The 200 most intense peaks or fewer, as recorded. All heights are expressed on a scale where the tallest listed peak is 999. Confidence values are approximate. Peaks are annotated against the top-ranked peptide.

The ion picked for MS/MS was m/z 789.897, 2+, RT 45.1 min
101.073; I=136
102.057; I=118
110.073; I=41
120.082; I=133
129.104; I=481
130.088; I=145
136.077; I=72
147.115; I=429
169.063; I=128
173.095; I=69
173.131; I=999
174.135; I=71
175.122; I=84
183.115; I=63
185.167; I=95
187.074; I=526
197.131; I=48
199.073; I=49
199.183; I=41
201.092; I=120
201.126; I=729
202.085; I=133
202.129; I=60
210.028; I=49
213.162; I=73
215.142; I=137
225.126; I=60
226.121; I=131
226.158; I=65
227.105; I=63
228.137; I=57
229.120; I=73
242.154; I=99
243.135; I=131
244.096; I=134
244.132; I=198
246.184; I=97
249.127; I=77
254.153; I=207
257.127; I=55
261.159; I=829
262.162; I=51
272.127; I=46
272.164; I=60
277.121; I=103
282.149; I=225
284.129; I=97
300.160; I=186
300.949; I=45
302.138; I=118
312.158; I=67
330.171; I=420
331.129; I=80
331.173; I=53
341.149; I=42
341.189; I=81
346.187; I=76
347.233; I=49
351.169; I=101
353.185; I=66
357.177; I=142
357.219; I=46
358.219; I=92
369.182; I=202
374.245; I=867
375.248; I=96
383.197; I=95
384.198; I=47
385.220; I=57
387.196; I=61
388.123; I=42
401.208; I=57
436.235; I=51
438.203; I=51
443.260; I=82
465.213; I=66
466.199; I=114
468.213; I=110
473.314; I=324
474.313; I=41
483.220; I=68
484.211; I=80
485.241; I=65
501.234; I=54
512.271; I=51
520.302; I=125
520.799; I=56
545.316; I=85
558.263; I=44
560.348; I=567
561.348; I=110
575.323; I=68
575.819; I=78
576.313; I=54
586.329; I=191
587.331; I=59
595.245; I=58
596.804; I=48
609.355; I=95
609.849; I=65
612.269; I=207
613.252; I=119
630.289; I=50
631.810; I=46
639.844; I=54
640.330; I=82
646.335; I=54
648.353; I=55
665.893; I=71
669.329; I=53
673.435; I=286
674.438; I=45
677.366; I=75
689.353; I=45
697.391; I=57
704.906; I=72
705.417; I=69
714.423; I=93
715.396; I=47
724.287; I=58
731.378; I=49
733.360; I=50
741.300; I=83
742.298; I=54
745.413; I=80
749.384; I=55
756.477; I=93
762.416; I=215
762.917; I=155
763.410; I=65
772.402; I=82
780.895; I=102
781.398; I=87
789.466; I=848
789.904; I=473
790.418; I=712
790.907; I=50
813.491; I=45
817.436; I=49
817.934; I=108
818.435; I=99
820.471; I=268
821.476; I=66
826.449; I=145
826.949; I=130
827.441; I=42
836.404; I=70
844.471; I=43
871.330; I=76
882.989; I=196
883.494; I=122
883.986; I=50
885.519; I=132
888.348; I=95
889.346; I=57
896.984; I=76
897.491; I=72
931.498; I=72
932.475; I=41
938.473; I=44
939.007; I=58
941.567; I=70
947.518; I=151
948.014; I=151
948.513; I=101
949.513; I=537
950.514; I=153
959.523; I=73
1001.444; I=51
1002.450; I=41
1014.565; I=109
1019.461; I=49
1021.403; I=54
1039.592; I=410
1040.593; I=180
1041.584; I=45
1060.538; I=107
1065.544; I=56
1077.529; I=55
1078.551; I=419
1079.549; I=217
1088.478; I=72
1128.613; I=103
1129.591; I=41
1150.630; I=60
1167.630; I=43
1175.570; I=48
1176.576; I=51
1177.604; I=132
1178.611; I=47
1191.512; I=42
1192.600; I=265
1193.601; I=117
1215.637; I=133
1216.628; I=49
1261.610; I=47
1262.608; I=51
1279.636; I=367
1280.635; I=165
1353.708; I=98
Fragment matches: 147.115 y(1) +K; 261.159 y(2) +N; 374.245 y(3) +L; 473.314 y(4) +V; 560.348 y(5) +S; 673.435 y(6) +L; 820.471 y(7) +M(ox); 949.513 y(8) +E; 1078.551 y(9) +E; 1192.600 y(10) +N; 596.804 y(10)++; 1279.636 y(11) +S; 187.074 b(2) +EG; 300.160 b(3) +L; 387.196 b(4) +S; 501.234 b(5) +N; 129.104 y(1)-H2O; 130.088 y(1)-NH3; 244.132 y(2)-NH3; 357.219 y(3)-NH3; 885.519 y(8)-CH4SO; 931.498 y(8)-H2O; 1014.565 y(9)-CH4SO; 1060.538 y(9)-H2O; 1175.570 y(10)-NH3; 1215.637 y(11)-CH4SO; 1262.608 y(11)-NH3; 631.810 y(11)-NH3++; 169.063 b(2)-H2O; 282.149 b(3)-H2O; 369.182 b(4)-H2O; 484.211 b(5)-NH3; 612.269 b(6)-H2O; 613.252 b(6)-NH3; 888.348 b(8)-H2O; 1001.444 b(9)-H2O; 1088.478 b(10)-H2O; 102.057 a(1); 272.164 a(3); 780.895 parent-H2O++; 173.131 internal-LS-CO; 183.115 internal-LS-H2O; 185.167 internal-VL-CO; 201.126 internal-LS; 202.085 internal-SN; 213.162 internal-VL; 228.137 internal-LN; 244.096 internal-NE; 331.129 internal-SNE; 174.135 internal-LS-CO isotope; 202.129 internal-LS isotope; 262.162 y(2) isotope; 375.248 y(3) isotope; 474.313 y(4) isotope; 561.348 y(5) isotope; 674.438 y(6) isotope; 781.398 parent-H2O++ isotope; 821.476 y(7) isotope; 889.346 b(8)-H2O isotope; 950.514 y(8) isotope; 1002.450 b(9)-H2O isotope; 1079.549 y(9) isotope; 1176.576 y(10)-NH3 isotope; 1193.601 y(10) isotope; 1280.635 y(11) isotope
Putative IDs:
1. EGLSNEEM(ox)LSVLNK | almost certain
Calculated monoisotopic mass: 1577.7607 Da; Explained intensity: 50%; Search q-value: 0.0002; From protein: Acetate kinase (ackA, A0AB35G0G8); Species: Leuconostoc gelidum; Measured neutral mass: 1577.779 Da

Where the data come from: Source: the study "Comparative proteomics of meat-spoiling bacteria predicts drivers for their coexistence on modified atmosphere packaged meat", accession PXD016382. Recorded for this sample: material: bacterial cells; medium: meat simulation medium; time: exponential growth phase. The proteins had been digested by trypsin. Acquisition details: instrument Q Exactive HF-X, fragmentation HCD.